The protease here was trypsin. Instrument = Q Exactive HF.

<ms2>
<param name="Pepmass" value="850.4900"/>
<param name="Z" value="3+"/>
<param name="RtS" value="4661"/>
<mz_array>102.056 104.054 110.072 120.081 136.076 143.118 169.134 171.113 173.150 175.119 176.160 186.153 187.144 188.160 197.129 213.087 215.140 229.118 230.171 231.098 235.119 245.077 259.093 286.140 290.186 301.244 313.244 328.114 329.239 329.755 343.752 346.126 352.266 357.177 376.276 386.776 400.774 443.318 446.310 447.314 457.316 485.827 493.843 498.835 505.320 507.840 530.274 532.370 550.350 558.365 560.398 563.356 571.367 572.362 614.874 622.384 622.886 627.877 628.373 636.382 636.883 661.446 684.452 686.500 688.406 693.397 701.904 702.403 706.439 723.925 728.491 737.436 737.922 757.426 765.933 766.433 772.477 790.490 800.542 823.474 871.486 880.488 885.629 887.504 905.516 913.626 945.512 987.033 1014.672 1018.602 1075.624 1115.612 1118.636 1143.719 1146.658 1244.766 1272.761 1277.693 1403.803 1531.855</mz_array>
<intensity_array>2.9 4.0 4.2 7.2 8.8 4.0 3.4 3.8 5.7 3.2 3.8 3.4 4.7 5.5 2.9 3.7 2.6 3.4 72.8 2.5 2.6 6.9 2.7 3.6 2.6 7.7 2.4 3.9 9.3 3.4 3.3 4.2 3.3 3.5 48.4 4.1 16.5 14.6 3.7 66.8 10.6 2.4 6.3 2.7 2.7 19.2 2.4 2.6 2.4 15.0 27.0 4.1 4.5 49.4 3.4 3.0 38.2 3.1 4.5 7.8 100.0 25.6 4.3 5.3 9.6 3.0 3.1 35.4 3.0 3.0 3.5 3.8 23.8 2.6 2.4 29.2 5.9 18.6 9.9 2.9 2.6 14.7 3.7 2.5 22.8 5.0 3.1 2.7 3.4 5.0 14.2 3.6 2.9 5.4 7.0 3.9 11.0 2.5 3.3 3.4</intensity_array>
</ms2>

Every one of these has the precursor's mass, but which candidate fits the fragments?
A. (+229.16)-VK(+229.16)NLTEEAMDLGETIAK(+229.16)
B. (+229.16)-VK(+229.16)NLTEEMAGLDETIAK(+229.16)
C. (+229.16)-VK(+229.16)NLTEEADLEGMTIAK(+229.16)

Final answer: B, (+229.16)-VK(+229.16)NLTEEMAGLDETIAK(+229.16). The counts of b and y ions that match are 22 for A, 29 for B and 18 for C.

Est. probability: 99%
Marked peaks: 376.276 is y(1) | 447.314 is y(2) | 560.398 is y(3) | 661.446 is y(4) | 790.490 is y(5) | 905.516 is y(6) | 1018.602 is y(7) | 1075.624 is y(8) | 1146.658 is y(9) | 1277.693 is y(10) | 329.239 is b(1) | 686.500 is b(2) | 343.752 is b(2)++ | 800.542 is b(3) | 400.774 is b(3)++ | 913.626 is b(4) | 457.316 is b(4)++ | 1014.672 is b(5) | 507.840 is b(5)++ | 1143.719 is b(6) | 572.362 is b(6)++ | 1272.761 is b(7) | 636.883 is b(7)++ | 1403.803 is b(8) | 702.403 is b(8)++ | 737.922 is b(9)++ | 1531.855 is b(10) | 766.433 is b(10)++ | 880.488 is b(12)++ | 772.477 is y(5)-H2O | 887.504 is y(6)-H2O | 498.835 is b(5)-H2O++ | 563.356 is b(6)-H2O++ | 627.877 is b(7)-H2O++ | 628.373 is b(7)-NH3++ | 693.397 is b(8)-H2O++ | 757.426 is b(10)-H2O++ | 871.486 is b(12)-H2O++ | 301.244 is a(1) | 885.629 is a(4) | 1244.766 is a(7) | 143.118 is internal GL-CO | 171.113 is internal GL | 187.144 is internal LT-CO | 197.129 is internal LT-H2O | 213.087 is internal TE-H2O | 215.140 is internal LT | 229.118 is internal LD | 231.098 is internal TE | 245.077 is internal DE | 259.093 is internal EE | 286.140 is internal GLD | 328.114 is internal DET-H2O | 346.126 is internal DET | 357.177 is internal AGLD | 102.056 is immonium E | 104.054 is immonium M | 230.171 is tag ion